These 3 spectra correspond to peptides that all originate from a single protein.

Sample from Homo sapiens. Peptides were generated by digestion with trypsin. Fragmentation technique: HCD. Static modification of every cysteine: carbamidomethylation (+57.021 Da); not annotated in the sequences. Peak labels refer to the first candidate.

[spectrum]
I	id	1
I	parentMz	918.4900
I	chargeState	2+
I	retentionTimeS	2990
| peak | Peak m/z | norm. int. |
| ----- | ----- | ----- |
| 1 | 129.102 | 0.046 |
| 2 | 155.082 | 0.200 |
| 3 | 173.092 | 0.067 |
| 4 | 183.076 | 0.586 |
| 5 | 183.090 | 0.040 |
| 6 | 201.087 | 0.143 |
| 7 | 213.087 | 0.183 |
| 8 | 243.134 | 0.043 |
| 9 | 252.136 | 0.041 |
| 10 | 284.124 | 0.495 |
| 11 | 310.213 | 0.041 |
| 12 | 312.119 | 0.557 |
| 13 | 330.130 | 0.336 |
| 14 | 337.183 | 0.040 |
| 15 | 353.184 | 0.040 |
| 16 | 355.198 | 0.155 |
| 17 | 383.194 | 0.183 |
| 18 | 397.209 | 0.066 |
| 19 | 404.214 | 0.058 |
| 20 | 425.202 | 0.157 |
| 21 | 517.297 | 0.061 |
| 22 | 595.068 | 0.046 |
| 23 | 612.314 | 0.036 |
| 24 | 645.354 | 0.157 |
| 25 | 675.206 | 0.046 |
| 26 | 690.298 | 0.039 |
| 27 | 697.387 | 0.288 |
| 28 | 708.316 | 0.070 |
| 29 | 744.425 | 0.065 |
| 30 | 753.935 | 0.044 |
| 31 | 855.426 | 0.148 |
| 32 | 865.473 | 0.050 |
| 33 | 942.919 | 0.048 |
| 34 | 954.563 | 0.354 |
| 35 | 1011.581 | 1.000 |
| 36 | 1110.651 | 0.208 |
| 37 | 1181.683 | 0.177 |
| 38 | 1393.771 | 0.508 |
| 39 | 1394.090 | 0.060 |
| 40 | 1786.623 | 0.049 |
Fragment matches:
404.21: y3
517.30: y4
645.35: y5
744.43: y6
954.56: y8
1011.58: y9
1110.65: y10
1181.68: y11
1393.77: y13
697.39: y13^2
753.94: y14^2
201.09: b2
330.13: b3
129.10: y1-H2O
183.08: b2-H2O
312.12: b3-H2O
425.20: b4-H2O
708.32: b7-H2O
173.09: a2
155.08: int(GP)
213.09: int(PD)
243.13: int(EL)
284.12: int(PDA)
310.21: int(PIV)
383.19: int(PDAV)
397.21: int(LPDA)
Candidate sequences:
  [+42.0106]-SAELPDAVGPIVQLQEK - 0.99

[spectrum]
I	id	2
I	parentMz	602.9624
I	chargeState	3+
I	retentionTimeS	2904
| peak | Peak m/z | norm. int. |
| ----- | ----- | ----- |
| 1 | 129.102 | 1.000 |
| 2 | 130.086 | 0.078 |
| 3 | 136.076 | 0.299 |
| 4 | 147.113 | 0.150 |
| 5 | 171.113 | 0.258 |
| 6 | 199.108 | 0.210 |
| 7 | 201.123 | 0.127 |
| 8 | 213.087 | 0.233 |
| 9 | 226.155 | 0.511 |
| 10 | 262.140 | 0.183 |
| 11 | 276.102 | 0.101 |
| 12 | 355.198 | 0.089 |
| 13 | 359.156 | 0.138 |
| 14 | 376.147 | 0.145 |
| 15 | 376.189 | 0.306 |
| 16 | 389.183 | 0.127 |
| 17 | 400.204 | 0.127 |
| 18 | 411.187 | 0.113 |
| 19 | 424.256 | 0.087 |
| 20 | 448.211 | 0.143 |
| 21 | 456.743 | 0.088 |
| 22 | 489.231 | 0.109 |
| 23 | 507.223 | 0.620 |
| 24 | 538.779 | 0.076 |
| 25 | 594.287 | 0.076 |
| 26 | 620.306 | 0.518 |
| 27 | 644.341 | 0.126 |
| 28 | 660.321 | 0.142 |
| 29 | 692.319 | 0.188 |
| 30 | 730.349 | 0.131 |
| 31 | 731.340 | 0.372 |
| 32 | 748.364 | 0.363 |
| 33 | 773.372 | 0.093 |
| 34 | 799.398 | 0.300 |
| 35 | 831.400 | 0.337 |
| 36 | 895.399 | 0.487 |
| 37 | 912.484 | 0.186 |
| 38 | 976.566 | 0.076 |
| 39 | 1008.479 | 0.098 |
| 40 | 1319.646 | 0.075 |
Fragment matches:
147.11: y1
262.14: y2
376.19: y3
507.22: y4
620.31: y5
748.36: y6
895.40: y7
448.21: y7^2
1008.48: y8
692.32: y11^2
226.16: b2
424.26: b4
799.40: b7
400.20: b7^2
912.48: b8
456.74: b8^2
594.29: b10^2
773.37: b13^2
129.10: y1-H2O
130.09: y1-NH3
359.16: y3-NH3
730.35: y6-H2O
731.34: y6-NH3
831.40: y7-CH4SO
660.32: y11-CH4SO^2
171.11: int(PT-CO)
199.11: int(PT)
213.09: int(PD)
276.10: int(M[+15.9949]Q)
376.15: int(PDY)
389.18: int(LM[+15.9949]Q)
411.19: int(PTPD)
489.23: int(PDYL)
136.08: imm Y
Candidate sequences:
  PKPTPDYLM[+15.9949]QLMNDK - 0.99

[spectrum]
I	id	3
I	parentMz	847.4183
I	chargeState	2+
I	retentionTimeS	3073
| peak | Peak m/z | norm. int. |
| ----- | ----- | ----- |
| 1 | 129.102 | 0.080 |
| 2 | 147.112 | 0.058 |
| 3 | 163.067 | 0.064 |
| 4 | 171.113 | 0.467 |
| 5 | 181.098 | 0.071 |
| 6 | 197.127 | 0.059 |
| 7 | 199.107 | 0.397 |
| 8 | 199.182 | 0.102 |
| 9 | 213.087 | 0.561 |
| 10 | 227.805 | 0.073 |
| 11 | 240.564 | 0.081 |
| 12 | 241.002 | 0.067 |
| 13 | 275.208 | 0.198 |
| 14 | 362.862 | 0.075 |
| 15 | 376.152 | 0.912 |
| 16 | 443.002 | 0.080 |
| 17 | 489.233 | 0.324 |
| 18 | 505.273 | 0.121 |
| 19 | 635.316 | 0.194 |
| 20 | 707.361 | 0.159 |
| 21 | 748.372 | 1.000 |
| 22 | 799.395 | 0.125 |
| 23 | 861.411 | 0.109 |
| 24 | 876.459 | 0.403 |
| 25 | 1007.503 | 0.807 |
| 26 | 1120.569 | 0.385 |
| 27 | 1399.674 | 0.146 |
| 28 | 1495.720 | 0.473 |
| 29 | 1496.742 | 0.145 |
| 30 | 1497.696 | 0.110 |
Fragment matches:
147.11: y1
275.21: y2
635.32: y5
876.46: y7
1007.50: y8
1120.57: y9
1495.72: y12
748.37: y12^2
199.11: b2
129.10: y1-H2O
181.10: b2-H2O
171.11: a2
213.09: int(PD)
376.15: int(PDY)
489.23: int(PDYL)
Candidate sequences:
  PTPDYLMQLMNDKK - 0.99

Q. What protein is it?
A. KH domain-containing RNA-binding protein QKI (QKI, Q96PU8).

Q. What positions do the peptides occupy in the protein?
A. PKPTPDYLMQLMNDK (11-25), PTPDYLMQLMNDKK (13-26), SAELPDAVGPIVQLQEK (69-85).

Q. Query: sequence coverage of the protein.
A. Together they cover 33 out of 341 residues (10%).